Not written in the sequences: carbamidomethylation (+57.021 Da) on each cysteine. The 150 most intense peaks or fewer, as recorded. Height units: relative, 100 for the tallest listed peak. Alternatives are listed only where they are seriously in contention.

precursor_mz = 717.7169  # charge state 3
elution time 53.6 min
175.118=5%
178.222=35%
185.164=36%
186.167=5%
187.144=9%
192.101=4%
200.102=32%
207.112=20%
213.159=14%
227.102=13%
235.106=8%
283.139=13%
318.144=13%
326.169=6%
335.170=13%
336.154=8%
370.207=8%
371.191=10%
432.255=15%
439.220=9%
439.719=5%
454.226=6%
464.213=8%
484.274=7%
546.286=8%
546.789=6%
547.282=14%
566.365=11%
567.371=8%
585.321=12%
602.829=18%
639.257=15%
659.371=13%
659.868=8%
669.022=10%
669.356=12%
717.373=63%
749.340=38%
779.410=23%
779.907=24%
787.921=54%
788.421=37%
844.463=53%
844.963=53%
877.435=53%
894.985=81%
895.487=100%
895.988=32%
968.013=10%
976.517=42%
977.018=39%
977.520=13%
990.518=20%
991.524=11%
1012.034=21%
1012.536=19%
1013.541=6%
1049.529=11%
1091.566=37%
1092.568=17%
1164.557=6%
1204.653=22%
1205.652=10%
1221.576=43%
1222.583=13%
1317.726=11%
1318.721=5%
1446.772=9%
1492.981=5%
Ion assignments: 175.118 = y1 | 200.102 = b3 | 207.112 = internal AY-CO | 235.106 = internal AY | 318.144 = internal AYT-H2O | 336.154 = internal AYT | 371.191 = internal LQE | 432.255 = y4 | 439.220 = y8²⁺ | 439.719 = y8²⁺ M+1 | 464.213 = b5 | 484.274 = internal LQEL | 546.286 = y10²⁺ | 546.789 = y10²⁺ M+1 | 547.282 = y5 | 602.829 = y11²⁺ | 659.371 = y12²⁺ | 659.868 = y12²⁺ M+1 | 749.340 = y7 | 779.410 = y14-NH3²⁺ | 779.907 = y14-NH3²⁺ M+1 | 787.921 = y14²⁺ | 788.421 = y14²⁺ M+1 | 844.463 = y15²⁺ | 844.963 = y15²⁺ M+1 | 877.435 = y8 | 894.985 = y16²⁺ | 895.487 = y16²⁺ M+1 | 895.988 = y16²⁺ M+2 | 968.013 = y17-NH3²⁺ | 976.517 = y17²⁺ | 977.018 = y17²⁺ M+1 | 977.520 = y17²⁺ M+2 | 990.518 = y9 | 991.524 = y9 M+1 | 1012.034 = y18²⁺ | 1012.536 = y18²⁺ M+1 | 1091.566 = y10 | 1092.568 = y10 M+1 | 1204.653 = y11 | 1205.652 = y11 M+1 | 1317.726 = y12 | 1318.721 = y12 M+1 | 1446.772 = y13
Peptide call: GAAYTLQELLTIKSDDTVGR - high, 99%
Precursor neutral mass: 2150.129 Da

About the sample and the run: The material is from Mycolicibacterium smegmatis. enzyme=trypsin. These are HCD spectra acquired on Orbitrap Fusion Lumos.